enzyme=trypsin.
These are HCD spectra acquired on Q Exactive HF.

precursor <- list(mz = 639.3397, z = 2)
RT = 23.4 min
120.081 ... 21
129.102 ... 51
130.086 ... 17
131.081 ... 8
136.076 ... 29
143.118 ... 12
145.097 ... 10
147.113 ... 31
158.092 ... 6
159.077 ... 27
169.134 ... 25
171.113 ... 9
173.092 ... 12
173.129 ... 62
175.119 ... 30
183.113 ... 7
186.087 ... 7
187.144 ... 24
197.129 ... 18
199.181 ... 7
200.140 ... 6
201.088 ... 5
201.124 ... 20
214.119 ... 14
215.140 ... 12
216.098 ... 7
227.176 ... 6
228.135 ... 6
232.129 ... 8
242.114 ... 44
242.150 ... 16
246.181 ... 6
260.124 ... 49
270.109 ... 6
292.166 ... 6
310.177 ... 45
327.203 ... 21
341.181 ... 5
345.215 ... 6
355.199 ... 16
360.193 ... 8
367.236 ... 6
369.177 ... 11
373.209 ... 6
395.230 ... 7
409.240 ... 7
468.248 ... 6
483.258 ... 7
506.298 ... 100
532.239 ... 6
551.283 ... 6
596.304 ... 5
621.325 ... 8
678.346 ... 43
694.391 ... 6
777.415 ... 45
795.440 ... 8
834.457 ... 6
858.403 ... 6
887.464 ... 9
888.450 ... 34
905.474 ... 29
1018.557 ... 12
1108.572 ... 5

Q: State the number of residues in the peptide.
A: Its length is 12 residues.

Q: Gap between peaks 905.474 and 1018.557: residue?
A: Observed difference: 113.083. Matching residue: leucine or isoleucine (L/I). Residue mass: 113.084.

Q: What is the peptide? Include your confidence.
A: TGTIQVGDPVYK
Confidence: high

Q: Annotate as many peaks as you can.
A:
y1-H2O 129.102
y1-NH3 130.086
a2 131.081
Imm-Y 136.076
y1 147.113
b2 159.077
internal PV-CO 169.134
internal TI-CO 187.144
internal PV 197.129
internal QV-CO 200.140
internal TI 215.140
internal QV 228.135
a3 232.129
b3-H2O 242.114
internal IQ 242.150
b3 260.124
internal GDP 270.109
y2-H2O 292.166
y2 310.177
a4 345.215
b4-H2O 355.199
internal PVY 360.193
internal VGDP 369.177
b4 373.209
b5-H2O 483.258
y4 506.298
y5 621.325
y6 678.346
y7 777.415
y8-H2O 887.464
y8-NH3 888.450
y8 905.474
y9 1018.557